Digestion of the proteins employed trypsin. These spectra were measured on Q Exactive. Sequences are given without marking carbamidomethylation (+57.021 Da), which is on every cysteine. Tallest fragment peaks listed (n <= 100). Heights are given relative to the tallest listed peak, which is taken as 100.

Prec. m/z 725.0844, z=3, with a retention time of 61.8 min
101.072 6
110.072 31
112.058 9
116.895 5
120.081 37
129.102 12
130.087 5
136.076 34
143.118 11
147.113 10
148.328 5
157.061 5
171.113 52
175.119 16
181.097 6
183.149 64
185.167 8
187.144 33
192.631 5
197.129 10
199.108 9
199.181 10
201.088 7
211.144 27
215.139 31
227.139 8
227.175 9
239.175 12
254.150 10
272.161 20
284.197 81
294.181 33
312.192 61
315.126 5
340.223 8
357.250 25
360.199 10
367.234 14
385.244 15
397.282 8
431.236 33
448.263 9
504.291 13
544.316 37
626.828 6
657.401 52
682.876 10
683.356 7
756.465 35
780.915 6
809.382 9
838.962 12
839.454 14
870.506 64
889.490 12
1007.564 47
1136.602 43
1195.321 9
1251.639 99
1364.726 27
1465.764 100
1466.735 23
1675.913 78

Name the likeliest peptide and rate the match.
LGLLTPITIDEHNVLIAGQR (confidence 0.99)

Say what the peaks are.
ion	m/z
immonium Q	101.072
immonium H	110.072
a2+	143.118
b2+	171.113
y1+	175.119
internal TP-H2O	181.097
internal PI-CO	183.149
internal LT-CO	187.144
internal LT-H2O	197.129
internal TP	199.108
internal LL-CO	199.181
internal PI	211.144
internal LT	215.139
internal LL	227.175
b3+	284.197
internal LTP-H2O	294.181
internal LTP	312.192
y3+	360.199
internal GLLT	385.244
b4+	397.282
y4+	431.236
y9++	504.291
y5+	544.316
y6+	657.401
y12++	682.876
y7+	756.465
y14-H2O++	780.915
y8+	870.506
y9+	1007.564
y10+	1136.602
y11+	1251.639
y12+	1364.726
y13+	1465.764
y15+	1675.913

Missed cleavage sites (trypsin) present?
Missed sites: 0.

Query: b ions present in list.
b2, b3 and b4.

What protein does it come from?
ParB-like nuclease (TPE_0667, S5ZYL7, Treponema pedis), residues 31 to 50.

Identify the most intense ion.
The peak at m/z 1465.764 is assigned to y13+, which represents the last 13 residues (TIDEHNVLIAGQR), charge 1+.